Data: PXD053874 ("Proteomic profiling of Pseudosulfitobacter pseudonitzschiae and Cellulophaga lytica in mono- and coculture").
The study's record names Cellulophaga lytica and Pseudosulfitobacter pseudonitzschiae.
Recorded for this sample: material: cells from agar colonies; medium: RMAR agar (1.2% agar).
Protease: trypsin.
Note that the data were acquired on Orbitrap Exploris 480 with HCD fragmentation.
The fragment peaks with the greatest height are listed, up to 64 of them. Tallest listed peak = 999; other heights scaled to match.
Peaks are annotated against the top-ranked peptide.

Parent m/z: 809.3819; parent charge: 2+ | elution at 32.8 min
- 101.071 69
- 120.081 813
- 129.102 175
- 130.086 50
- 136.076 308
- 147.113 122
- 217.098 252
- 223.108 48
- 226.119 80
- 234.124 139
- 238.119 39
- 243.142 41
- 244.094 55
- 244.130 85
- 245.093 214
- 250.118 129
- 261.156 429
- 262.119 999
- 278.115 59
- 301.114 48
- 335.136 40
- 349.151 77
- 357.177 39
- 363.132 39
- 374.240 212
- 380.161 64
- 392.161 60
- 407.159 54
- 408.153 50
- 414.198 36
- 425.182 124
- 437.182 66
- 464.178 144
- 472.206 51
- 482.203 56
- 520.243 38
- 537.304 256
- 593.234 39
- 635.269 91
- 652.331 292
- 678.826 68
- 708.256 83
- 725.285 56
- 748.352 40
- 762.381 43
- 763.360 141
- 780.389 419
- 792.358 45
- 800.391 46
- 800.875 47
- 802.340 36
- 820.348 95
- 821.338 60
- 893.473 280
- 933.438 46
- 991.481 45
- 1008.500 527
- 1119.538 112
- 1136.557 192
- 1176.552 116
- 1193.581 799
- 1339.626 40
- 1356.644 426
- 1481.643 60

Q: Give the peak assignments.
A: 101.071 Imm-Q; 120.081 Imm-F; 129.102 y1-H2O; 130.086 y1-NH3; 136.076 Imm-Y; 147.113 y1; 234.124 a2; 244.094 internal-QD; 244.130 y2-NH3; 245.093 b2-NH3; 250.118 internal-NY-CO; 261.156 y2; 262.119 b2; 278.115 internal-NY; 301.114 internal-GQD; 335.136 internal-NYG; 349.151 internal-YGQ; 357.177 internal-QDI; 374.240 y3; 407.159 internal-QDY; 408.153 b3-NH3; 414.198 internal-GQDI; 425.182 b3; 464.178 internal-YGQD; 472.206 internal-DIQD; 482.203 b4; 520.243 internal-IQDY; 537.304 y4; 593.234 b5-NH3; 652.331 y5; 678.826 y11++; 708.256 b6-NH3; 725.285 b6; 762.381 y6-H2O; 763.360 y6-NH3; 780.389 y6; 800.875 precursor-NH3++; 893.473 y7; 991.481 y8-NH3; 1008.500 y8; 1119.538 y9-NH3; 1136.557 y9; 1176.552 y10-NH3; 1193.581 y10; 1339.626 y11-NH3; 1356.644 y11

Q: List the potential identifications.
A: FNYGQDIQDYINK
Est. probability: 99%

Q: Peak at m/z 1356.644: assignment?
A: m/z 1356.644 is labelled y11, which refers to the last 11 residues (YGQDIQDYINK), charge 1+.

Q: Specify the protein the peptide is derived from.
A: TonB-dependent receptor plug (Celly_0671, F0RBA3, Cellulophaga lytica), residues 501 to 513.

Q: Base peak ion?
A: What appears at m/z 262.119 is b2, namely the first 2 residues (FN), charge 1+.

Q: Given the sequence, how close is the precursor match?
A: The theoretical value, m/z 809.3808, yields a relative error of +1.3 ppm.